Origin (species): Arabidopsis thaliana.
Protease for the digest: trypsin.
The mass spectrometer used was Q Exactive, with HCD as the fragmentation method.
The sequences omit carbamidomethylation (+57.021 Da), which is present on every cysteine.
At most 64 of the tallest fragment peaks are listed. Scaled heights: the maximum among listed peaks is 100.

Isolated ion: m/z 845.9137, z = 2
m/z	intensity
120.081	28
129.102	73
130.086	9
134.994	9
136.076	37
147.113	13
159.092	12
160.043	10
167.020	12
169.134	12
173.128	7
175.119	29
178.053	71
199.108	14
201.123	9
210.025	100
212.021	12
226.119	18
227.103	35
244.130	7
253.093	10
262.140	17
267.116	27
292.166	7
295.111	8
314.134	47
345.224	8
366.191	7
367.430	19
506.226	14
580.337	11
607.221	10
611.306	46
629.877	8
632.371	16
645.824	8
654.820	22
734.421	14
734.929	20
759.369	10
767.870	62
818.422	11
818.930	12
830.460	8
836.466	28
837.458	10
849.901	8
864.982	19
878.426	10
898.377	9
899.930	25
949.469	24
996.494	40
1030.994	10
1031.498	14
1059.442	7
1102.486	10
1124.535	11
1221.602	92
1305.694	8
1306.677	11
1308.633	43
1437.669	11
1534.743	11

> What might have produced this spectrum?
* GVPESPQCGFSSLAVR (0.99)

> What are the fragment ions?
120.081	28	imm. F
129.102	73	a2
130.086	9	none
134.994	9	none
136.076	37	none
147.113	13	none
159.092	12	none
160.043	10	none
167.020	12	none
169.134	12	none
173.128	7	SL-CO internal
175.119	29	y1
178.053	71	none
199.108	14	PE-CO internal
201.123	9	SL internal
210.025	100	none
212.021	12	none
226.119	18	PQ internal
227.103	35	PE internal
244.130	7	none
253.093	10	none
262.140	17	none
267.116	27	none
292.166	7	none
295.111	8	none
314.134	47	PES internal
345.224	8	y3
366.191	7	none
367.430	19	none
506.226	14	none
580.337	11	none
607.221	10	none
611.306	46	y11(2+)
629.877	8	none
632.371	16	y6
645.824	8	y12-H2O(2+)
654.820	22	y12(2+)
734.421	14	none
734.929	20	none
759.369	10	none
767.870	62	y14(2+)
818.422	11	none
818.930	12	none
830.460	8	none
836.466	28	y8
837.458	10	none
849.901	8	none
864.982	19	none
878.426	10	none
898.377	9	none
899.930	25	none
949.469	24	none
996.494	40	y9
1030.994	10	none
1031.498	14	none
1059.442	7	b10
1102.486	10	none
1124.535	11	y10
1221.602	92	y11
1305.694	8	none
1306.677	11	none
1308.633	43	y12
1437.669	11	y13
1534.743	11	y14

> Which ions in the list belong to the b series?
b10.

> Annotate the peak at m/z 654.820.
m/z 654.820 is assigned as y12(2+), that is, the last 12 residues (SPQCGFSSLAVR), charge 2+.